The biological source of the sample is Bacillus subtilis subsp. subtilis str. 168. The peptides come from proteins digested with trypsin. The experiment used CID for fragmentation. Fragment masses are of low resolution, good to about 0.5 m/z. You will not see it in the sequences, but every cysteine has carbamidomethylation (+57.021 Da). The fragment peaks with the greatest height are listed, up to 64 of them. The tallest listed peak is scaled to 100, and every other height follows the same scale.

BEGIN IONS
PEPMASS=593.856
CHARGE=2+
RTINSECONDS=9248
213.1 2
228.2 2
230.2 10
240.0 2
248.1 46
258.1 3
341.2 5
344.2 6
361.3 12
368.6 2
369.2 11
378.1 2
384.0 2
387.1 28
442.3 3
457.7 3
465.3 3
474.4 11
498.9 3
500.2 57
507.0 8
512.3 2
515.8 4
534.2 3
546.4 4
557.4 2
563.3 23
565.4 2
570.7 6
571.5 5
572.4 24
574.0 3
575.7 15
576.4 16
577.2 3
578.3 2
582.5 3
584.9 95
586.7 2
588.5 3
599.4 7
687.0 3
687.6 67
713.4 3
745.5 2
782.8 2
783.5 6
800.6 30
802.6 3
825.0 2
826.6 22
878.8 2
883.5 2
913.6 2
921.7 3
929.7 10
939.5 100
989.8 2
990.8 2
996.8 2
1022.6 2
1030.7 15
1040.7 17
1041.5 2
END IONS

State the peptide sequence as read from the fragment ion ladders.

Precursor m/z 593.856 at 2+ works out to 1185.697 Da neutral mass.

y ladder as read from the C-terminus, with water plus a proton (19.018) as the base:
y2 248.1: +229.1 = tentatively D + N, or K/Q + T, order unknown
y3 361.3: +113.2 = L/I
y4 474.4: +113.1 = L/I
y5 588.5: +114.1 = N
y6 687.6: +99.1 = V
y7 800.6: +113.0 = L/I
y8 929.7: +129.1 = E
y9 1030.7: +101.0 = T
Last y ion to MH+: 156.0 = tentatively R, or G + V, order unknown

b series, read from the N-terminus, beginning at a proton (1.007):
b2 258.1: +257.1 = tentatively A + W, or C(+57.02) + P, or E + K/Q, or R + T, order unknown
b3 387.1: +129.0 = E
b4 500.2: +113.1 = L/I
b5 599.4: +99.2 = V
b6 713.4: +114.0 = N
b7 826.6: +113.2 = L/I
b8 939.5: +112.9 = L/I
b9 1040.7: +101.2 = T
Step from the final b ion to the whole peptide (MH+ - H2O): 128.0 = K/Q

Partial sequence: [gap 156.0]TELVNLLT(K/Q). L is written for L/I.

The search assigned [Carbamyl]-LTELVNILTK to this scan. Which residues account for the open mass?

[Carbamyl]-L accounts for the 156.0 gap (calc. 156.090).
The whole peptide comes to 1185.697 Da, against 1185.697 measured.

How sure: 0.90
Labelled peaks: 230.2 = a2 or y2-18; 248.1 = y2; 258.1 = b2; 361.3 = y3; 369.2 = b3-18; 387.1 = b3; 465.3 = y8^2; 474.4 = y4; 500.2 = b4; 584.9 = precursor-18^2; 588.5 = y5; 599.4 = b5; 687.6 = y6; 713.4 = b6; 783.5 = y7-17; 800.6 = y7; 826.6 = b7; 921.7 = b8-18; 929.7 = y8; 939.5 = b8; 1022.6 = b9-18; 1030.7 = y9; 1040.7 = b9